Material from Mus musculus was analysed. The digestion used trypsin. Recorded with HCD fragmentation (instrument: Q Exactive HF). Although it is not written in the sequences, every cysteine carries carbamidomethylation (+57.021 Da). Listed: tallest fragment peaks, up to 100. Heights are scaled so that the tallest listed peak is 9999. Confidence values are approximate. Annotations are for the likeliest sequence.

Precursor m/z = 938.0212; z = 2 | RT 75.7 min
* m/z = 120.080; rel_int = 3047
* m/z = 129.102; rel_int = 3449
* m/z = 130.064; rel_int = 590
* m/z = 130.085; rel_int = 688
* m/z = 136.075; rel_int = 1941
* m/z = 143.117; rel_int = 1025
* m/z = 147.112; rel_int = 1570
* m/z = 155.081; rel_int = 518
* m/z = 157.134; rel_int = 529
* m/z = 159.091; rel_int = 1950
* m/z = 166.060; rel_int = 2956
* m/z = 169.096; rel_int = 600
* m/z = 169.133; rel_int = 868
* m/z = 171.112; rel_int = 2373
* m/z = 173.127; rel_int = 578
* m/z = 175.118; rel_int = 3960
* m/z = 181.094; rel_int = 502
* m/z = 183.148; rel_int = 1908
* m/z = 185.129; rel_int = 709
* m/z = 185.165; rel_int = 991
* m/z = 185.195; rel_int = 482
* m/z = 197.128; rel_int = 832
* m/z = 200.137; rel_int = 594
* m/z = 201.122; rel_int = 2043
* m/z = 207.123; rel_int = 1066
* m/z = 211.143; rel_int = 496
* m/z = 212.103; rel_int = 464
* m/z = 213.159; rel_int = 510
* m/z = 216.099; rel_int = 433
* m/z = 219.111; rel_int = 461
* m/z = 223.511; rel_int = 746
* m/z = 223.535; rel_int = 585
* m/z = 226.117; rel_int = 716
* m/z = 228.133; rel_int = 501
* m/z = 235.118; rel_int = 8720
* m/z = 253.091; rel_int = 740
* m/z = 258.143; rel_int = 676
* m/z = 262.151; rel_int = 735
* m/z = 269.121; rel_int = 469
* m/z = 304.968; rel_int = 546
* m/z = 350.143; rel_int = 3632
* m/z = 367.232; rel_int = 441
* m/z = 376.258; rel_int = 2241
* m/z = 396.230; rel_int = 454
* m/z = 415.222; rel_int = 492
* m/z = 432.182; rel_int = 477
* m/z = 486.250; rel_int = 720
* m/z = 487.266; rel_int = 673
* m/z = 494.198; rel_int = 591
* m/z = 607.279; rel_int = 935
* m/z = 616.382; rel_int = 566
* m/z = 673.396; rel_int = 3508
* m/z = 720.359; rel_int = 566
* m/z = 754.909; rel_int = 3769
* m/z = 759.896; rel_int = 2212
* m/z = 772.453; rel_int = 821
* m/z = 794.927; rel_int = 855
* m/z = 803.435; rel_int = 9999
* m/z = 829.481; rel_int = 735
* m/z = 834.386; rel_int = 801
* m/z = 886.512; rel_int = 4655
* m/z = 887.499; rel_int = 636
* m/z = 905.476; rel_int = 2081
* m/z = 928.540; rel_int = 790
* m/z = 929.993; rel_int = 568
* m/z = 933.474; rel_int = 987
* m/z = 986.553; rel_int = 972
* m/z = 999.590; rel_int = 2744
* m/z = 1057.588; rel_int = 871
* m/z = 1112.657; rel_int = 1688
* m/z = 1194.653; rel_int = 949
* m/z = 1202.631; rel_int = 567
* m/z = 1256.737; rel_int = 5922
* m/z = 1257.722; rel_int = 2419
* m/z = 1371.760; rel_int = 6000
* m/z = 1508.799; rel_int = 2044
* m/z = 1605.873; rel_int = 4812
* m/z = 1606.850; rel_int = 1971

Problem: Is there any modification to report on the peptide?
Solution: Yes, this peptide has deamidation on N6.

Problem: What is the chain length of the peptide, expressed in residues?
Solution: It contains 18 residues.

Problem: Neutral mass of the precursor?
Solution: With 1.00728 as the proton mass, (m/z − 1.00728) × 2 = 1874.028 Da.

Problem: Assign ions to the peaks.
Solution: {"175.12": "y1", "616.38": "y5", "673.40": "y6", "772.45": "y7", "886.51": "y8", "999.59": "y9", "1112.66": "y10", "1256.74": "y12", "1371.76": "y13", "1508.80": "y14", "754.91": "y14 2+", "1605.87": "y15", "803.44": "y15 2+", "171.11": "b2", "367.23": "b4", "1202.63": "b12", "794.93": "y15-NH3 2+", "143.12": "a2", "169.13": "int VP-CO", "173.13": "int SL-CO", "185.17": "int LV-CO", "197.13": "int VP", "200.14": "int IN-CO", "201.12": "int SL", "207.12": "int PH-CO", "213.16": "int LV", "228.13": "int IN", "235.12": "int PH", "253.09": "int HN[+0.9840]", "258.14": "int GSL", "350.14": "int PHN[+0.9840]", "494.20": "int PHN[+0.9840]GS", "607.28": "int PHN[+0.9840]GSL"}

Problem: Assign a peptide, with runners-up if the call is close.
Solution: GLVPHN[+0.9840]GSLINVGSLLQR
Est. probability: 0.98

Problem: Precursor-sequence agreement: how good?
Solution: The theoretical m/z is 938.0260, which gives an error of -5.1 ppm.

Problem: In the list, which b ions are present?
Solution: b2, b4 and b12.